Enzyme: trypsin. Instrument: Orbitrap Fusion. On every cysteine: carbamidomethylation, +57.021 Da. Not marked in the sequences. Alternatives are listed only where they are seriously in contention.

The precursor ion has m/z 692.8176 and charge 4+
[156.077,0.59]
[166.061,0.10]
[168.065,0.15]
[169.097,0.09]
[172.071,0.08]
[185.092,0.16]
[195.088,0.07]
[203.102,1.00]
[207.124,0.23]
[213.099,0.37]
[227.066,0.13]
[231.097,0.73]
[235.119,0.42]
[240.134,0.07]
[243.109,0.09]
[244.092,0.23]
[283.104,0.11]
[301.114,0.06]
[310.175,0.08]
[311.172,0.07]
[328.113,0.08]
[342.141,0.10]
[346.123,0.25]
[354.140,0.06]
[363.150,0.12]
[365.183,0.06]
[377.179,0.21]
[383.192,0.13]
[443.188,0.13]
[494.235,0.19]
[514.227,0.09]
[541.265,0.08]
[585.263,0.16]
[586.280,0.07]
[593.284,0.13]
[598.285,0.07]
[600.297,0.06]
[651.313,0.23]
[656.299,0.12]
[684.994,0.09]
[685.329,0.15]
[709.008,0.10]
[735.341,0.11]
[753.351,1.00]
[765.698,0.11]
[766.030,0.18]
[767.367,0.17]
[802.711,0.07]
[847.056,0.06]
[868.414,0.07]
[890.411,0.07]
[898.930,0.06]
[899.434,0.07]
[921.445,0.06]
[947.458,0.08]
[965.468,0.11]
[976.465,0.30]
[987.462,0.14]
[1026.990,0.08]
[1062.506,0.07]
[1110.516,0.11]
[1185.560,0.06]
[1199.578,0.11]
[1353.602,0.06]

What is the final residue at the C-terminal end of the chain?
Residue: histidine (H).

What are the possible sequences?
* TEDQGNATPSERAPEPTPHPAAATEGH, 99%

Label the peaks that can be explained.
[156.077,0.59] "y1"
[166.061,0.10] "?"
[168.065,0.15] "?"
[169.097,0.09] "int(AP)"
[172.071,0.08] "int(GN)"
[185.092,0.16] "int(PS)"
[195.088,0.07] "y2-H2O"
[203.102,1.00] "a2"
[207.124,0.23] "int(PH-CO)"
[213.099,0.37] "y2"
[227.066,0.13] "?"
[231.097,0.73] "b2"
[235.119,0.42] "int(PH)"
[240.134,0.07] "int(PAA)"
[243.109,0.09] "int(GNA)"
[244.092,0.23] "int(DQ)"
[283.104,0.11] "?"
[301.114,0.06] "int(DQG)"
[310.175,0.08] "?"
[311.172,0.07] "int(PAAA)"
[328.113,0.08] "b3-H2O"
[342.141,0.10] "y3"
[346.123,0.25] "b3"
[354.140,0.06] "?"
[363.150,0.12] "?"
[365.183,0.06] "?"
[377.179,0.21] "y8++"
[383.192,0.13] "?"
[443.188,0.13] "y4"
[494.235,0.19] "y10++"
[514.227,0.09] "y5"
[541.265,0.08] "?"
[585.263,0.16] "y6"
[586.280,0.07] "?"
[593.284,0.13] "y12++"
[598.285,0.07] "?"
[600.297,0.06] "?"
[651.313,0.23] "y19+++"
[656.299,0.12] "y7"
[684.994,0.09] "y20+++"
[685.329,0.15] "y20+++ 13C"
[709.008,0.10] "?"
[735.341,0.11] "y8-H2O"
[753.351,1.00] "y8"
[765.698,0.11] "y23+++"
[766.030,0.18] "y23+++ 13C"
[767.367,0.17] "?"
[802.711,0.07] "?"
[847.056,0.06] "?"
[868.414,0.07] "?"
[890.411,0.07] "y9"
[898.930,0.06] "?"
[899.434,0.07] "?"
[921.445,0.06] "?"
[947.458,0.08] "?"
[965.468,0.11] "?"
[976.465,0.30] "y19++"
[987.462,0.14] "y10"
[1026.990,0.08] "y20++"
[1062.506,0.07] "y21++"
[1110.516,0.11] "y22-H2O++"
[1185.560,0.06] "y12"
[1199.578,0.11] "?"
[1353.602,0.06] "?"

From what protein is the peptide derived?
Uncharacterized protein (SPO0644, Q5LVQ6, Ruegeria pomeroyi), residues 115 to 141.

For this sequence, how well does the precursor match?
Computed m/z 692.8181, giving -0.8 ppm error.

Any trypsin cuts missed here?
Missed cleavage count: 1; located after R12.